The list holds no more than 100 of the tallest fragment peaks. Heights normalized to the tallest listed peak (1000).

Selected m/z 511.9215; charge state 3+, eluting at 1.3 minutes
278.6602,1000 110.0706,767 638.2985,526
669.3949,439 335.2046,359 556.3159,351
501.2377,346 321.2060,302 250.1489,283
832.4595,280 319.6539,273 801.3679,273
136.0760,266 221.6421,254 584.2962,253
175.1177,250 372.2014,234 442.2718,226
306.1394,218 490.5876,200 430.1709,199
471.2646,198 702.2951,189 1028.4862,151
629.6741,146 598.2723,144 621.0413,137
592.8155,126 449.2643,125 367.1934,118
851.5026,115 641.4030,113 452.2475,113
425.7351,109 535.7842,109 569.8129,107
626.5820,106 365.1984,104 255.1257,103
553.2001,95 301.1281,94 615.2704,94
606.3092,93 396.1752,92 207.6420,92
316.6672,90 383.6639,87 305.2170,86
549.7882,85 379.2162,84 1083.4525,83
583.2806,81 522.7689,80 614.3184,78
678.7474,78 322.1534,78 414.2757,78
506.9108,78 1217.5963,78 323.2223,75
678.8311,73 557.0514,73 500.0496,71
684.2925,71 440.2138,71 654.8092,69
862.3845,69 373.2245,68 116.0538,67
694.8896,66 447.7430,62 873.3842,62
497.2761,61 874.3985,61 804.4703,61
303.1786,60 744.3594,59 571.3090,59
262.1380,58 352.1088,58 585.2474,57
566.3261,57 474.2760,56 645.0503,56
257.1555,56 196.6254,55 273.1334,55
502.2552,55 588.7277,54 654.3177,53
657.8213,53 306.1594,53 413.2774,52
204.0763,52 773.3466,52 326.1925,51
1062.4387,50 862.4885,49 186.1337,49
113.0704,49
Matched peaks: 110.07: Imm-H, 136.08: Imm-Y, 175.12: y1, 221.64: b1(2+), 250.15: b2(2+), 278.66: b3(2+), 322.15: y2, 326.19: b4-H2O(2+), 335.20: b4(2+), 414.28: a1, 430.17: int(YHE), 442.27: b1, 490.59: p-CH4SO(3+), 501.24: y4-CH4SO, 549.79: b7(2+), 556.32: b3, 638.30: y5-CH4SO, 641.40: a4, 669.39: b4, 684.29: y5-H2O, 702.30: y5, 804.47: a5, 832.46: b5, 1028.49: y9-CH4SO
Suggested sequence: [TMTpro]-HGGLYHENM[Oxidation]R [near certain, 99%]
Mods: a TMTpro tag on the N-terminus and oxidation on M9; Formula: C59[13C]7H101N19[15N]2O19S; Intensity explained: 48%; Bond coverage: 8 of 9; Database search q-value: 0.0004; Protein match: Complement factor H (CFH, P08603)

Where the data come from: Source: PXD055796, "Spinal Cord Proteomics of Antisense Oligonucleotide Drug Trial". Species of origin: Homo sapiens. Experimental condition: run type: fraction series; material: spinal cord tissue; extract: high-pH reversed-phase peptide fraction; fraction: 62. Proteolytic enzyme: trypsin. Run on Orbitrap Astral, fragmented with HCD.